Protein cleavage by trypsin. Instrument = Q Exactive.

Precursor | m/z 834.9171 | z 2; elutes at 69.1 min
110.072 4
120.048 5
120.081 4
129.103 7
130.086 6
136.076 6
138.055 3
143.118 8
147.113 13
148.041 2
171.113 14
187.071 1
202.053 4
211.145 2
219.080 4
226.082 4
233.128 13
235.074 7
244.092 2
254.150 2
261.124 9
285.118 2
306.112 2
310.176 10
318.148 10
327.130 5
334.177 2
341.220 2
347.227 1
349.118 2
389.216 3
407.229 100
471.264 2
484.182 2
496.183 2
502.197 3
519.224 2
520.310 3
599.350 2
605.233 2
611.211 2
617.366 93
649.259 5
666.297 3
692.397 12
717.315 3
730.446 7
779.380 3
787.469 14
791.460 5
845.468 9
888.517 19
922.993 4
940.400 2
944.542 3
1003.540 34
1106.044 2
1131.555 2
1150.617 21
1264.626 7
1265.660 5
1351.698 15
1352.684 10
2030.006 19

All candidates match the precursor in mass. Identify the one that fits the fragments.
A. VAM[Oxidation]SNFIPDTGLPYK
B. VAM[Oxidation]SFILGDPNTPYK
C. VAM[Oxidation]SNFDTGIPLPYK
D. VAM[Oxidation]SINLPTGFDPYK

C, namely VAM[Oxidation]SNFDTGIPLPYK.

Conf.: 99%
Peak labels: [(147.113, "y1"), (310.176, "y2"), (407.229, "y3"), (520.310, "y4"), (617.366, "y5"), (730.446, "y6"), (787.469, "y7"), (888.517, "y8"), (1003.540, "y9"), (1150.617, "y10"), (1351.698, "y12"), (171.113, "b2"), (318.148, "b3"), (519.224, "b5"), (666.297, "b6"), (129.103, "y1-18"), (130.086, "y1-17"), (389.216, "y3-18"), (254.150, "b3-64"), (502.197, "b5-17"), (649.259, "b6-17"), (717.315, "b7-64"), (143.118, "a2"), (211.145, "int IP"), (219.080, "int AM[Oxidation]"), (233.128, "int PY-28"), (235.074, "int M[Oxidation]S"), (261.124, "int PY"), (306.112, "int AM[Oxidation]S"), (349.118, "int M[Oxidation]SN"), (496.183, "int M[Oxidation]SNF"), (120.081, "immonium F"), (136.076, "immonium Y")]